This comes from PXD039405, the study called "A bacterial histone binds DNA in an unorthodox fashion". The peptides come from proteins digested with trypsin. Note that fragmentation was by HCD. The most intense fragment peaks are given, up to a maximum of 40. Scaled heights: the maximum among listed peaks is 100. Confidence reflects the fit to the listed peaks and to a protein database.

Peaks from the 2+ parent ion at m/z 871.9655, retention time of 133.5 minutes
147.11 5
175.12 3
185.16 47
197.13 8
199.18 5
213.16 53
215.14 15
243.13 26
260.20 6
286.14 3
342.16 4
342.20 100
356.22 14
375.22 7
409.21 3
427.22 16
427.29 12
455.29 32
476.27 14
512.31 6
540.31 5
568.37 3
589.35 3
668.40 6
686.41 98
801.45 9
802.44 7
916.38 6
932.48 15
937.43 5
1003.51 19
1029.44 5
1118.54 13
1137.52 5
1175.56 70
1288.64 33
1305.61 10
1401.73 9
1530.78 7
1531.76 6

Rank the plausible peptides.
VIEIIGDAMDPLTDLK
Est. probability: 99%
Other possibilities: nothing close

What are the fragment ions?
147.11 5 y1
175.12 3 ?
185.16 47 a2
197.13 8 internal LT-H2O
199.18 5 ?
213.16 53 b2
215.14 15 internal LT
243.13 26 internal IE
260.20 6 y2
286.14 3 internal IGD
342.16 4 ?
342.20 100 b3
356.22 14 internal IEI
375.22 7 y3
409.21 3 ?
427.22 16 internal DPLT
427.29 12 ?
455.29 32 b4
476.27 14 y4
512.31 6 ?
540.31 5 internal PLTDL
568.37 3 b5
589.35 3 y5
668.40 6 y6-H2O
686.41 98 y6
801.45 9 ?
802.44 7 ?
916.38 6 ?
932.48 15 y8
937.43 5 ?
1003.51 19 y9
1029.44 5 ?
1118.54 13 y10
1137.52 5 ?
1175.56 70 y11
1288.64 33 y12
1305.61 10 ?
1401.73 9 y13
1530.78 7 y14
1531.76 6 ?

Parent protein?
Ribonuclease R (vacB, Q6MQN7, Bdellovibrio bacteriovorus), residues 134 to 149.